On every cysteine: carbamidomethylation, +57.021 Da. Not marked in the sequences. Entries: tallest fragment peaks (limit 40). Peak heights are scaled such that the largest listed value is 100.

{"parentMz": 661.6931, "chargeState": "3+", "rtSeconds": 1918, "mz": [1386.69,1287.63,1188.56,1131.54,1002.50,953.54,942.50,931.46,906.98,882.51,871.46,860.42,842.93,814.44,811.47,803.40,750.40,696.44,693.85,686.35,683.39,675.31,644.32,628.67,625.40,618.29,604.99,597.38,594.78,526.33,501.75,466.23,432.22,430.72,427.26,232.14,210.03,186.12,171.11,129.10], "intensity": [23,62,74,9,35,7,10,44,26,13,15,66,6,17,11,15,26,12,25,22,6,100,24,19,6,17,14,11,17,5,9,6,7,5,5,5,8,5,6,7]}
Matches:
- VAAGGKLVVGEAAGKGGEAEGR (firm, 99%)
PTMs: none
Elemental formula: C83H143N27O29
Theoretical neutral mass: 1982.0545 Da
Bonds covered: 17 of 21
From protein: Glycoside hydrolase (CHLRE_03g171050v5, A0A2K3DX29)
Species: Chlamydomonas reinhardtii
Precursor neutral mass: 1982.057 Da
Residues the ladder does not order: G17-E18, A19-E20, G21-R22
Peak labels:
232.14,y2 +GR
432.22,y4 +AE
618.29,y6 +GE
675.31,y7 +G
803.40,y8 +K
860.42,y9 +G
430.72,y9^2+
931.46,y10 +A
466.23,y10^2+
1002.50,y11 +A
501.75,y11^2+
1131.54,y12 +E
1188.56,y13 +G
594.78,y13^2+
1287.63,y14 +V
644.32,y14^2+
1386.69,y15 +V
693.85,y15^2+
750.40,y16^2+ +L
814.44,y17^2+ +K
871.46,y19^2+ +GG
906.98,y20^2+ +A
604.99,y20^3+
942.50,y21^2+ +A
628.67,y21^3+
171.11,b2 +VA
597.38,b7
696.44,b8 +V
186.12,int. GK

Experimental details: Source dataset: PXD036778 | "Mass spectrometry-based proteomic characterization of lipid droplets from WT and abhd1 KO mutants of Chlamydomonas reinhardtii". organism=Chlamydomonas reinhardtii. Experimental condition: material: isolated lipid droplets; treatment: nitrogen starvation; genotype: abhd1-1 knockout. Proteolytic enzyme: trypsin. The instrument was Q Exactive HF.